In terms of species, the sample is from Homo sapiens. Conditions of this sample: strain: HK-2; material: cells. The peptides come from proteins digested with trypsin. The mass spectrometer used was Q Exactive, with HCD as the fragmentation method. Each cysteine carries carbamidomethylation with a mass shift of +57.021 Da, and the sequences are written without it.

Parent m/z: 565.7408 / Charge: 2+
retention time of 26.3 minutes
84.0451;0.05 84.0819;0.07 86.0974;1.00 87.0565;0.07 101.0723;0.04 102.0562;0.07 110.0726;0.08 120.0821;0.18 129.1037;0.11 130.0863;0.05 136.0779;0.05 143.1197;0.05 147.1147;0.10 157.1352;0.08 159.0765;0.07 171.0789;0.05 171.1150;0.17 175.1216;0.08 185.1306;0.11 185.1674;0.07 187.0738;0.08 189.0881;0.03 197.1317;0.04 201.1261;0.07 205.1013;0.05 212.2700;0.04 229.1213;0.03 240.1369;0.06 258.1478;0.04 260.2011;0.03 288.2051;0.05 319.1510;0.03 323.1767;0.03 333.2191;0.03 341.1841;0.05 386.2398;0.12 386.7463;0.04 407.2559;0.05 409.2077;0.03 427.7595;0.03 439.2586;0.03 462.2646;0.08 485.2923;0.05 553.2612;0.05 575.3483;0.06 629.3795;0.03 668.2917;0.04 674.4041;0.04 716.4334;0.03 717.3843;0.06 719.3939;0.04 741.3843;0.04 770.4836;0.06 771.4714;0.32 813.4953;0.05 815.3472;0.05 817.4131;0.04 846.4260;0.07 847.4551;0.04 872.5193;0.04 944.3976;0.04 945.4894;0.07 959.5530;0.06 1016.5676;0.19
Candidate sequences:
1. GEEFDCAFR (probable, 85%)
Modifications: only the fixed ones | Molecular formula: C48H67N13O17S | Calculated monoisotopic mass: 1129.4499 Da | Share of listed intensity explained: 14% | Cleavages seen: 5 of 8 | Protein's organism: Homo sapiens | Measured neutral mass: 1129.467 Da | Specificity: one end was not made by the enzyme
Assignments: immonium F 120.0821, y1 175.1216, b2 187.0738, immonium E 102.0562, a2 159.0765, immonium E-H2O 84.0451, y4 553.2612, y6 815.3472, y5 668.2917, y7 944.3976